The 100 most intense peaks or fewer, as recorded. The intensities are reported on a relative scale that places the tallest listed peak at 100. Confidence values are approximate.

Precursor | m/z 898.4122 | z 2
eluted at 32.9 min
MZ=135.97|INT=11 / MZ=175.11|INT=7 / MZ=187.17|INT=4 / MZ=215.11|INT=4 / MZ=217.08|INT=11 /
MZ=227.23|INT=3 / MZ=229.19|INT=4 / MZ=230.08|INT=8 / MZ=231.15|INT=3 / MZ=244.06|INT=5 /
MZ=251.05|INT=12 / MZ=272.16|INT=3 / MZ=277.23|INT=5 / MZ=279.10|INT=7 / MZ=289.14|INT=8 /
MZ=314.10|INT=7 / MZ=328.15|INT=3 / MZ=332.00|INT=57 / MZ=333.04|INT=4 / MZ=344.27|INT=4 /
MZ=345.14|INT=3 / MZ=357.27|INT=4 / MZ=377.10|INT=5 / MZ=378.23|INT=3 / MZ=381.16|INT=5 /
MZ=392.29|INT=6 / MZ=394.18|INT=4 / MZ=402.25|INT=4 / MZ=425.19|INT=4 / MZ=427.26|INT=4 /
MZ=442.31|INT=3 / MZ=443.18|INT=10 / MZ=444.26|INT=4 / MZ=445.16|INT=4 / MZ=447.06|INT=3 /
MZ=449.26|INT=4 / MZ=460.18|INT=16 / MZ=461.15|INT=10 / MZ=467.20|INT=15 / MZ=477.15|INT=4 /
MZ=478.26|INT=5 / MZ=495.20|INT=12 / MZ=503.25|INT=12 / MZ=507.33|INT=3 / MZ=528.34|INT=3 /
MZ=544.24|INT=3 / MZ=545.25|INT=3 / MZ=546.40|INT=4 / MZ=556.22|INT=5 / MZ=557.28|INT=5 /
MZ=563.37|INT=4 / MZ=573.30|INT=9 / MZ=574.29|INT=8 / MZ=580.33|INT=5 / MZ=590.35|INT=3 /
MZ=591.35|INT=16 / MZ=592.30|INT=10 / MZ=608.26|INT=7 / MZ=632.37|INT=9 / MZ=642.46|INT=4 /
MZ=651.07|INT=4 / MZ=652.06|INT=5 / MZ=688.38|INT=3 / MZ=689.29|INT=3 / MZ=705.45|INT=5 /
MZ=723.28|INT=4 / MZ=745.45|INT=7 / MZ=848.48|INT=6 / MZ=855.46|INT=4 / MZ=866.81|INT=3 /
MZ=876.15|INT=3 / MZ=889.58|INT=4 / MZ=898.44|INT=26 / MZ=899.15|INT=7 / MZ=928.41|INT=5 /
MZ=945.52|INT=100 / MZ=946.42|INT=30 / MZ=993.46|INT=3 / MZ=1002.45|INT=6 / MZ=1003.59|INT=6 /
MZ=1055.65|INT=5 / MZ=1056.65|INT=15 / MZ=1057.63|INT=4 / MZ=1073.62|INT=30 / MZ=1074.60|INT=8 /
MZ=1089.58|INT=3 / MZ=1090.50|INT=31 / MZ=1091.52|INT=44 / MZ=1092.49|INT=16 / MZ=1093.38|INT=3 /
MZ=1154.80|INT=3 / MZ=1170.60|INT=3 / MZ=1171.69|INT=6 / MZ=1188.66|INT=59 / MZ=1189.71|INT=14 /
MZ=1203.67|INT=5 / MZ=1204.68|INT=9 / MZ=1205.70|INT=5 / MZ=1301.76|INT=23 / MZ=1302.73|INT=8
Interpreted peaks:
- Imm-Y, 135.97
- y1, 175.11
- b2, 217.08
- y2-NH3, 272.16
- y2, 289.14
- b3-H2O, 314.10
- b3, 332.00
- y3, 402.25
- a4, 467.20
- b4-H2O, 477.15
- b4, 495.20
- y4, 503.25
- a5, 580.33
- b5-H2O, 590.35
- b5, 608.26
- y5, 632.37
- b6, 723.28
- y6, 745.45
- y7, 848.48
- y8, 945.52
- y8 13C, 946.42
- y9-H2O, 1055.65
- y9, 1073.62
- y9 13C, 1074.60
- y10-H2O, 1170.60
- y10, 1188.66
- y10 13C, 1189.71
- y11, 1301.76
- y11 13C, 1302.73
Putative peptide: TDDYLDQPCLETINR (prob. 99%)
Mods: none
Formula: C75H118N20O29S
Error: +0.2 ppm
Share of listed intensity explained: 50%
Bonds covered: 13 of 14
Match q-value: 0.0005
From protein: Rab GDP dissociation inhibitor alpha (Gdi1, P50396)
Location: 194-208
Taxon: Mus musculus
Order not fixed by the main ion series: T1-D2

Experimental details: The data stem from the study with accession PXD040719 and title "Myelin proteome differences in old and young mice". Organism(s): Mus musculus. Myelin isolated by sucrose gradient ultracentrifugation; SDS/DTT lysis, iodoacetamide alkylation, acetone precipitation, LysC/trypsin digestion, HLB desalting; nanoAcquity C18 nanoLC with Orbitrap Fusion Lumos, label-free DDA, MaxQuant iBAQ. For digestion, trypsin was used. MS/MS on Orbitrap Fusion Lumos, fragmentation by HCD. Expect fragment mass errors of up to 0.5 m/z.